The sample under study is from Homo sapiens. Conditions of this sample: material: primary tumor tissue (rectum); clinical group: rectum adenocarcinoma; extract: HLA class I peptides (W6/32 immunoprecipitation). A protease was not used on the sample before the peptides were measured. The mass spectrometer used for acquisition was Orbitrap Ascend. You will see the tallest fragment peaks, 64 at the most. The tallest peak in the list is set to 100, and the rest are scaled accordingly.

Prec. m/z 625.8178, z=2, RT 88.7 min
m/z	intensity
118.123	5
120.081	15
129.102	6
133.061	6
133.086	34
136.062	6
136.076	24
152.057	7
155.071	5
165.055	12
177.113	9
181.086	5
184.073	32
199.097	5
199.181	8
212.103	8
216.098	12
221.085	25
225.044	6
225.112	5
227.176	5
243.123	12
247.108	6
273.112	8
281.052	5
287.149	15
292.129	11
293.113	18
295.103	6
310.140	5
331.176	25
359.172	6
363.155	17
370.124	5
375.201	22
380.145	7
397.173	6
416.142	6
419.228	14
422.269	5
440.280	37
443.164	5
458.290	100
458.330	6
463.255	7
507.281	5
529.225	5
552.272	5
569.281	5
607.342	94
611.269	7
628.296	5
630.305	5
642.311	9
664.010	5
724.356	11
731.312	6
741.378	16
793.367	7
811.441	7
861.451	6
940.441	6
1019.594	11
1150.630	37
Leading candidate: ILDNADVLSQY
ID confidence: highly likely
Formula: C55H87N13O20; Precursor mass error: +1.6 ppm; Intensity explained: 14%; From protein: Protein mono-ADP-ribosyltransferase PARP4 (PARP4, Q9UKK3); Protein positions: 49-59; Organism: Homo sapiens; Observed mass: 1249.621 Da; Order not fixed by the main ion series: D3-A5, Q10-Y11
Interpreted peaks:
* 310.140 = y2+ +QY
* 397.173 = y3+ +S
* 724.356 = y6+ +DVL
* 227.176 = b2+ +IL
* 642.311 = b6+
* 741.378 = b7+ +V
* 292.129 = y2-H2O+
* 293.113 = y2-NH3+
* 380.145 = y3-NH3+
* 199.181 = a2+
* 136.076 = imm Y